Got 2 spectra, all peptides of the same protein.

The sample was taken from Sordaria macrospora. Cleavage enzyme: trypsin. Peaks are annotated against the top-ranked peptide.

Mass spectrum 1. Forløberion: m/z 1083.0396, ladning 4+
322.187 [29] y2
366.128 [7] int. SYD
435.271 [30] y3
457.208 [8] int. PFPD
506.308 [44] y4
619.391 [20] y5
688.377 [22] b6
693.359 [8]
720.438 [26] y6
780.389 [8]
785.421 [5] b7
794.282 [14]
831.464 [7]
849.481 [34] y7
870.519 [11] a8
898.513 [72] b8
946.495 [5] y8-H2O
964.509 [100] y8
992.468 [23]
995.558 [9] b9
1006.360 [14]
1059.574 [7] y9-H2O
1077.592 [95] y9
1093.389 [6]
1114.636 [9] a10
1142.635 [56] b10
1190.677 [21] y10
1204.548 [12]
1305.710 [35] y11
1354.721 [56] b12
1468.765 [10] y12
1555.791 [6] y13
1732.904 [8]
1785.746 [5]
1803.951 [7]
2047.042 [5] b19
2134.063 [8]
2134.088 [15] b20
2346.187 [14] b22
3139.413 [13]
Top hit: IRGPTYPLPFPDPPLAANESPDPDSESYDILDETLALFR
ID confidence: 99%
Also possible: none

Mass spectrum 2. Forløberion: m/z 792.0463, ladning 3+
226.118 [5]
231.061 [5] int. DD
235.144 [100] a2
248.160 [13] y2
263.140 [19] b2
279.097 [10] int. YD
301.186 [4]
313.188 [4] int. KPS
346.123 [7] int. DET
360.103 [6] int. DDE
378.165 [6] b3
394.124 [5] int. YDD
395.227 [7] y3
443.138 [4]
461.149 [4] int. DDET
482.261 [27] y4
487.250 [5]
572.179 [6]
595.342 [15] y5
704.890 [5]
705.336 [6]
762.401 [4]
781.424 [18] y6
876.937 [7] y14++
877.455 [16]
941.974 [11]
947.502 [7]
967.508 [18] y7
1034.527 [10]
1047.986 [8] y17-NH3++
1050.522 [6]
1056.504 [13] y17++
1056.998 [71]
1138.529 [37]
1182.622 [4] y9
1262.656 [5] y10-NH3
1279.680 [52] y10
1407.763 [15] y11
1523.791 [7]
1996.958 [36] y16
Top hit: VYDDETEDKPSKWWLSFTK
ID confidence: 99%
Also possible: none

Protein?
Actin-related protein 2/3 complex subunit 3 (SMACR_05714, A0A8S8ZR74).

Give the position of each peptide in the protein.
IRGPTYPLPFPDPPLAANESPDPDSESYDILDETLALFR (29-67), VYDDETEDKPSKWWLSFTK (166-184).

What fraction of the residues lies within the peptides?
Sequence coverage is 30% (58 of 192 residues).